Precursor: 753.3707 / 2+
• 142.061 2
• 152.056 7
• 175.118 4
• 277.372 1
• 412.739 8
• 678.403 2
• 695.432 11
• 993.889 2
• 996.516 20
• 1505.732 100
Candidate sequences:
1) [-17.0265]-QPSVDGDEPPAVRR: 90%
Chemical formula: C63H100N20O23 | Precursor error: -0.1 ppm | Explained intensity: 93% | Cleavages seen: 4 of 13 | Neutral mass: 1504.727 Da | Residues the ladder does not order: Q1-D5, G6-D7, P9-R13
Ions assigned: 175.118 = y1; 412.739 = y7 2+; 678.403 = y6-NH3; 695.432 = y6; 996.516 = y9; 1505.732 = precursor

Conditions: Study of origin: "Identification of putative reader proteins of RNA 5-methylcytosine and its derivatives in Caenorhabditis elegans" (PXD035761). The sample originates from Caenorhabditis elegans. Recorded for this sample: material: whole worm lysate, RNA bait pulldown; time: gravid adult; medium: NGM plates with E. coli HB101. Enzyme used for proteolysis: trypsin. Measured on Q Exactive. Where isotope peaks gave a fragment's charge, it was converted to its singly charged m/z.